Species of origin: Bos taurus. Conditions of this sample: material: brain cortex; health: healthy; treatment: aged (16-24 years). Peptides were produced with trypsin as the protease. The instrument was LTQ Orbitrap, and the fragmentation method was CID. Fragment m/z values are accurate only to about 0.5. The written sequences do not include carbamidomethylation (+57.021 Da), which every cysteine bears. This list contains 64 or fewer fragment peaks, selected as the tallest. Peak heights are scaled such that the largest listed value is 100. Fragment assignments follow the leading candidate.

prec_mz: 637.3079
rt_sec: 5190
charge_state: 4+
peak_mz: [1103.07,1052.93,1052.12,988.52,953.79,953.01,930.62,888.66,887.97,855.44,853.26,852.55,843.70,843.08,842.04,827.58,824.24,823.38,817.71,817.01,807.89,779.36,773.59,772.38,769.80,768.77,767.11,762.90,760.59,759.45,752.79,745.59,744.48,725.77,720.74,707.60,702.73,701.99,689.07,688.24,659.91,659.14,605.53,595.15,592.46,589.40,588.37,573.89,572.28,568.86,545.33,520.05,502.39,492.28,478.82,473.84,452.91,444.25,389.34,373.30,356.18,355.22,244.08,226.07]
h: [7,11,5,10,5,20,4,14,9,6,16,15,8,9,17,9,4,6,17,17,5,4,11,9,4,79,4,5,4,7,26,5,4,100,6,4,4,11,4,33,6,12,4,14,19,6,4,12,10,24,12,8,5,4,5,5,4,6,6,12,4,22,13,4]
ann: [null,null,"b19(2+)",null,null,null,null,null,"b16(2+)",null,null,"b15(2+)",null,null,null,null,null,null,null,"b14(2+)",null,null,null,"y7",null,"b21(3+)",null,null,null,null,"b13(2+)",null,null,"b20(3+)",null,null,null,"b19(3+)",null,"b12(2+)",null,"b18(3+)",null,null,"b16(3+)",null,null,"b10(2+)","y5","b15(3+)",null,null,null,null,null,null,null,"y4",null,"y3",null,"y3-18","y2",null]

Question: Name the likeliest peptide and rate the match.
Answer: RPSPHAEEELEVEEAAEAQAEPK
Probability correct: 99%

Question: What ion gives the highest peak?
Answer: Peak at m/z 725.77, assigned b20(3+): the first 20 residues (RPSPHAEEELEVEEAAEAQA), charge 3+.

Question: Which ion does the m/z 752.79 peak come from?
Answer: m/z: 752.79 | Ion: b13(2+) | Description: the first 13 residues (RPSPHAEEELEVE), charge 2+